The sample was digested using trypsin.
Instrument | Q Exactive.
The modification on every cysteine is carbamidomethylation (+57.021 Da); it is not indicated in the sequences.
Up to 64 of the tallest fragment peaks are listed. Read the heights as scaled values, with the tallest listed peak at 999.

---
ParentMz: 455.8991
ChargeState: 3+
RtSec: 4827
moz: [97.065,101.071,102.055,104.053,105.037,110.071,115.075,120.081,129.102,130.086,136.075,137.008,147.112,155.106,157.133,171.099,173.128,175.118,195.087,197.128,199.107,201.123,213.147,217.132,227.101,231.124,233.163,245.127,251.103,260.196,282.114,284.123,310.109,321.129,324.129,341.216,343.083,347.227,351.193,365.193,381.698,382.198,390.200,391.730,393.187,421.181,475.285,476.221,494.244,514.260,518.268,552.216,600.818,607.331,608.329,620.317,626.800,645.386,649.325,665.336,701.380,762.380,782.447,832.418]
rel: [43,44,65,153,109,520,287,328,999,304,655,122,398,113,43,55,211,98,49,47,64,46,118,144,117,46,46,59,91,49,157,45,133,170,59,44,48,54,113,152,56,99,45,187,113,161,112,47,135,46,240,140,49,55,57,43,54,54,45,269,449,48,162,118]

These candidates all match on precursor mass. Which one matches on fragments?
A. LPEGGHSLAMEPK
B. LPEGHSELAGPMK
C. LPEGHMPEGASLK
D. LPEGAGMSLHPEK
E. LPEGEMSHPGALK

The answer is C, LPEGHMPEGASLK.

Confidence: 99%
Ions assigned: 102.06 -> imm(E), 104.05 -> imm(M), 110.07 -> imm(H), 129.10 -> y1-H2O, 130.09 -> y1-NH3, 147.11 -> y1, 201.12 -> y4-NH3²⁺, 260.20 -> y2, 284.12 -> internal PEG, 324.13 -> internal EGH, 347.23 -> y3, 351.19 -> y7²⁺, 421.18 -> internal PEGH, 475.29 -> y5, 552.22 -> internal PEGHM, 626.80 -> y12²⁺, 701.38 -> y7, 832.42 -> y8